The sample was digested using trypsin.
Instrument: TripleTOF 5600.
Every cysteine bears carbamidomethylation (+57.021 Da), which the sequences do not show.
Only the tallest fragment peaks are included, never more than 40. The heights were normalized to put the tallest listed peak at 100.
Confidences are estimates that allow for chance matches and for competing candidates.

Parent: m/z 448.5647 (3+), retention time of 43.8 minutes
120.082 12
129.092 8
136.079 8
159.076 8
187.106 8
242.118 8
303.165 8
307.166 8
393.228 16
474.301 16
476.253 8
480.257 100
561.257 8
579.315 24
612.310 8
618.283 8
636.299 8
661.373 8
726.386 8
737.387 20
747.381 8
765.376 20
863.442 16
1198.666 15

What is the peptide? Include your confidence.
SSKWEFVSAFR
P(correct): 0.99

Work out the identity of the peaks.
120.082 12 Imm-F
129.092 8 none
136.079 8 none
159.076 8 internal SA
187.106 8 internal VS
242.118 8 none
303.165 8 b3
307.166 8 none
393.228 16 y3
474.301 16 none
476.253 8 none
480.257 100 y4
561.257 8 none
579.315 24 y5
612.310 8 none
618.283 8 b5
636.299 8 none
661.373 8 none
726.386 8 y6
737.387 20 none
747.381 8 none
765.376 20 none
863.442 16 none
1198.666 15 none

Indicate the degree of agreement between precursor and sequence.
m/z (calc) = 448.5629; error = +3.9 ppm.

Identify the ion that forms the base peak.
The peak at m/z 480.257 belongs to y4, i.e. the last 4 residues (SAFR), charge 1+.

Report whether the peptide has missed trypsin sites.
Yes, 1; the enzyme did not cut after K3.

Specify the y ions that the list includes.
y3, y4, y5 and y6.